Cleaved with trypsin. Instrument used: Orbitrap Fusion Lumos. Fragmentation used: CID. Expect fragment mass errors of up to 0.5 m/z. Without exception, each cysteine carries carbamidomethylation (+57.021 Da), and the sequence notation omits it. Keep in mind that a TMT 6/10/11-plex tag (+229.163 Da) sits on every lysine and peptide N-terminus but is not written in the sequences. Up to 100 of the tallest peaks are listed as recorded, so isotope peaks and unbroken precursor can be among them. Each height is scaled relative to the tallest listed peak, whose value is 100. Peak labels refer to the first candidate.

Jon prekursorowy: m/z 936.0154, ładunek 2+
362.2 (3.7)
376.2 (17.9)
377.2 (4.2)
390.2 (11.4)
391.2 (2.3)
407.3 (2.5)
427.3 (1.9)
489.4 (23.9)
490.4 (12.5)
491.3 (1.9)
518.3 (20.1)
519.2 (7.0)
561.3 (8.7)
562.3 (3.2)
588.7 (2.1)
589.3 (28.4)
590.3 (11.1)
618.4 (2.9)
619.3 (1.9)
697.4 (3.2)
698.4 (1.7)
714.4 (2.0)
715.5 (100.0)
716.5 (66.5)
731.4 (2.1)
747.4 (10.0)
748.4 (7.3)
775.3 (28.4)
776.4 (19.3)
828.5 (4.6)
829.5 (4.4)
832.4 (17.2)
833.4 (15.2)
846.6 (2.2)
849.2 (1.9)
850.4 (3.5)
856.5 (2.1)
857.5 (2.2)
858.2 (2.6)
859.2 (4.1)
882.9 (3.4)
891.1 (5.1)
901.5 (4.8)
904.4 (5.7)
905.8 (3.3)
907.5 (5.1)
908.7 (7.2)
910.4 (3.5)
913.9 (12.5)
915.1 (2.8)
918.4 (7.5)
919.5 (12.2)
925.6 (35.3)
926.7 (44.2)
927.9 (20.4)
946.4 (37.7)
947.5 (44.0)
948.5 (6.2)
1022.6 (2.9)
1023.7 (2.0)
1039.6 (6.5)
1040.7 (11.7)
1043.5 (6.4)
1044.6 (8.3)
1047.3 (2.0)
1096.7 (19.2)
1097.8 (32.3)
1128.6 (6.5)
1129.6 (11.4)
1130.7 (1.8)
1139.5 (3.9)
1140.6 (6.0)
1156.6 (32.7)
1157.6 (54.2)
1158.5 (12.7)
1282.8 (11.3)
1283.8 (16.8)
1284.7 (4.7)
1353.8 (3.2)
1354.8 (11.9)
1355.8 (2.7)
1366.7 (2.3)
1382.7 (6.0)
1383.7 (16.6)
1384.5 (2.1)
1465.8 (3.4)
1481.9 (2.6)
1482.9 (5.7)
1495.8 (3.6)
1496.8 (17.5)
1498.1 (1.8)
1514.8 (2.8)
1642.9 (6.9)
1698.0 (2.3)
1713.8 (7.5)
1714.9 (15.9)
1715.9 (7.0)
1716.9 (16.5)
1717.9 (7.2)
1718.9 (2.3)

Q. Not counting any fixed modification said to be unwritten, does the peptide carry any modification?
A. Negative.

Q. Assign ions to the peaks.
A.
376.2  y1 +K
489.4  y2 +L
618.4  y3 +E
715.5  y4 +P
828.5  y5 +L
925.6  y6 +P
1039.6  y7 +N
1096.7  y8 +G
1282.8  y9 +W
1353.8  y10 +A
1481.9  y11 +Q
390.2  b1 +C
518.3  b2 +Q
589.3  b3 +A
775.3  b4 +W
832.4  b5 +G
946.4  b6 +N
1043.5  b7 +P
1156.6  b8 +L
1382.7  b10 +PE
1495.8  b11 +L
697.4  y4-H2O
907.5  y6-H2O
1022.6  y7-NH3
1139.5  b8-NH3
362.2  a1
561.3  a3
747.4  a4
918.4  a6
1128.6  a8
926.7  p-H2O++
377.2  y1 M+1
391.2  b1 M+1
519.2  b2 M+1
590.3  b3 M+1
1023.7  y7-NH3 M+1

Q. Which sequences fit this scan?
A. CQAWGNPLPELK (confidence 99%)

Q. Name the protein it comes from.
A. Intercellular adhesion molecule 1 (ICAM1, P05362), residues 419 to 430.

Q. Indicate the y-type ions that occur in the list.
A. y1, y2, y3, y4, y5, y6, y7, y8, y9, y10 and y11.

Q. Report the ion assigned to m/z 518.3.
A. The peak at m/z 518.3 belongs to b2, i.e. the first 2 residues (CQ), charge 1+.

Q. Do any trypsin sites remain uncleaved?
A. There are none.